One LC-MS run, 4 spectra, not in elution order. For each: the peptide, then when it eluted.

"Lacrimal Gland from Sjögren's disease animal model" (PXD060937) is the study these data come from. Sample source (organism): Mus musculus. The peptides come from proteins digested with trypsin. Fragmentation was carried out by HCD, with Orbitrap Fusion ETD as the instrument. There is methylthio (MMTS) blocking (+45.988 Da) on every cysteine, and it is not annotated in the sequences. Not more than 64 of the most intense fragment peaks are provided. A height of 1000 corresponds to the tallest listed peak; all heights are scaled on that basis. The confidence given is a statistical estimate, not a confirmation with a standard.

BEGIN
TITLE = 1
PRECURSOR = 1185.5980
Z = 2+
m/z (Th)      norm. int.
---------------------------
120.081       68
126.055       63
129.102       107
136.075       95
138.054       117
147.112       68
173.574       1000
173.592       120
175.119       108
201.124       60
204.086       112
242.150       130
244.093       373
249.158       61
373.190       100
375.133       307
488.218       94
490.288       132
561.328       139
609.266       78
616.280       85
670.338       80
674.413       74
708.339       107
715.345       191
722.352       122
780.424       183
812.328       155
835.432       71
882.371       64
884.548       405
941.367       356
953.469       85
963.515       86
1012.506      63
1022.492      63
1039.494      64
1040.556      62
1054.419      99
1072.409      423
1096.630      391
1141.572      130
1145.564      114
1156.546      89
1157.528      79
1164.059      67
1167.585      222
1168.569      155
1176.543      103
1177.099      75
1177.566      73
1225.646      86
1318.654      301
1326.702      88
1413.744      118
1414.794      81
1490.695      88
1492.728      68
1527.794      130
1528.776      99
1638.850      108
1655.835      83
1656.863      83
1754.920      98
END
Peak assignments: 147.112 [y(1)] | 490.288 [y(4)] | 561.328 [y(5)] | 674.413 [y(6)] | 884.548 [y(8)] | 1096.630 [y(10)] | 1225.646 [y(11)] | 1326.702 [y(12)] | 1413.744 [y(13)] | 1527.794 [y(14)] | 1655.835 [y(15)] | 1754.920 [y(16)] | 244.093 [b(2)] | 375.133 [b(3)] | 488.218 [b(4)] | 616.280 [b(5)] | 715.345 [b(6)] | 129.102 [y(1)-H2O] | 1638.850 [y(15)-NH3] | 1177.099 [prec-NH3(2+)] | 373.190 [QML internal]
Peptide candidates: {"DQMLQVQNSTEPDPLLATLEK": "99%"}
Elution time: 79.7 minutes

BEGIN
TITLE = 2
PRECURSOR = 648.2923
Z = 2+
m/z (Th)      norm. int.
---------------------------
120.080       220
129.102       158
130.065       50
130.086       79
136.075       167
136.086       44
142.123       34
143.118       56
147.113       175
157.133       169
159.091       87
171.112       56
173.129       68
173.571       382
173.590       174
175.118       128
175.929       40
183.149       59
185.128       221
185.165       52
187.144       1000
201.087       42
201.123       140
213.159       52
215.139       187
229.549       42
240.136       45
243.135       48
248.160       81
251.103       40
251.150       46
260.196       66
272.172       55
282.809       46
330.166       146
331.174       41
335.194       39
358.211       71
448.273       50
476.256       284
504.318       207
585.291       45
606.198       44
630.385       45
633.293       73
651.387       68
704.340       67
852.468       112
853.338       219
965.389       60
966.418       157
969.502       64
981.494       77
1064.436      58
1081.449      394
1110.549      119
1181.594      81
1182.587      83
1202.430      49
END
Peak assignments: 147.113 [y(1)] | 248.160 [y(2)] | 476.256 [y(4)] | 704.340 [y(6)] | 853.338 [y(7)] | 966.418 [y(8)] | 1081.449 [y(9)] | 215.139 [b(2)] | 330.166 [b(3)] | 129.102 [y(1)-H2O] | 130.086 [y(1)-NH3] | 187.144 [a(2)]
Peptide candidates: {"TIDLCNNPMTK": "99%"}
Elution time: 62.0 minutes

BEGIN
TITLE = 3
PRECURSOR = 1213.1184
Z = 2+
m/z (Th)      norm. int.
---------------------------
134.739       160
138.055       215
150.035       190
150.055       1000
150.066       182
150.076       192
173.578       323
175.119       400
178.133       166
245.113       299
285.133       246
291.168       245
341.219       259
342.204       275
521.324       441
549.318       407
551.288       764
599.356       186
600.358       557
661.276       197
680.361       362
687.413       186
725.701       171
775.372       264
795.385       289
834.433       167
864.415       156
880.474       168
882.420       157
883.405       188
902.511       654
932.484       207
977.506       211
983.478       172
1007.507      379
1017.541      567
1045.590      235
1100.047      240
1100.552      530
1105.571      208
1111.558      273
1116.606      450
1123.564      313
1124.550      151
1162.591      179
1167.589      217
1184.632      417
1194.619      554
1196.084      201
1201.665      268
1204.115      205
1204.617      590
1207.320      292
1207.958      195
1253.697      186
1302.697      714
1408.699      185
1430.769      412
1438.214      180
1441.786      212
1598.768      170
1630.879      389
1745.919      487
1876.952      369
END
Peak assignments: 175.119 [y(1)] | 687.413 [y(6)] | 902.511 [y(8)] | 1017.541 [y(9)] | 1116.606 [y(10)] | 1302.697 [y(11)] | 1430.769 [y(12)] | 1630.879 [y(14)] | 1745.919 [y(15)] | 1876.952 [y(16)] | 1007.507 [y(17)(2+)] | 1100.047 [y(19)(2+)] | 341.219 [b(3)] | 549.318 [b(5)] | 680.361 [b(6)] | 795.385 [b(7)] | 882.420 [b(8)] | 1123.564 [b(10)] | 1408.699 [b(12)] | 864.415 [b(8)-H2O] | 977.506 [b(9)-H2O] | 1105.571 [b(10)-H2O] | 521.324 [a(5)] | 1204.115 [prec-H2O(2+)] | 1204.617 [prec-NH3(2+)] | 1100.552 [y(19)(2+)+i]
Peptide candidates: {"ILNAHMDSLQWVDQSSALLQR": "99%"}
Elution time: 75.1 minutes

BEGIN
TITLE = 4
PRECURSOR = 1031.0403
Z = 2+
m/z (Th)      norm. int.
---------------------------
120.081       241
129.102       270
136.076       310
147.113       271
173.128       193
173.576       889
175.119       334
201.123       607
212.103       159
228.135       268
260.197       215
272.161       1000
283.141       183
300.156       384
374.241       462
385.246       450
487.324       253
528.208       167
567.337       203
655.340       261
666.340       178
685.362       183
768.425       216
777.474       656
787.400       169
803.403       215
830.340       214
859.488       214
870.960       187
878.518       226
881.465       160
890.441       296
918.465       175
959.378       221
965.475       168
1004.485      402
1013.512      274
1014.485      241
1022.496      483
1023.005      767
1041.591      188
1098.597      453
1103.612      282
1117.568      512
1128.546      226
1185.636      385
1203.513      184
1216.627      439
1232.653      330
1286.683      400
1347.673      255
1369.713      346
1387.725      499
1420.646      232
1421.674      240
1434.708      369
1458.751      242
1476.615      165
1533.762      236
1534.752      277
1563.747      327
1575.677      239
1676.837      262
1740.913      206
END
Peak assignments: 147.113 [y(1)] | 666.340 [y(5)] | 803.403 [y(6)] | 890.441 [y(7)] | 1004.485 [y(8)] | 1117.568 [y(9)] | 1216.627 [y(10)] | 1347.673 [y(11)] | 1434.708 [y(12)] | 1563.747 [y(13)] | 1676.837 [y(14)] | 201.123 [b(2)] | 272.161 [b(3)] | 385.246 [b(4)] | 129.102 [y(1)-H2O] | 173.128 [a(2)] | 136.076 [Imm-Y]
Peptide candidates: {"SLAILESMVLNSHDLYQK": "99%"}
Elution time: 80.4 minutes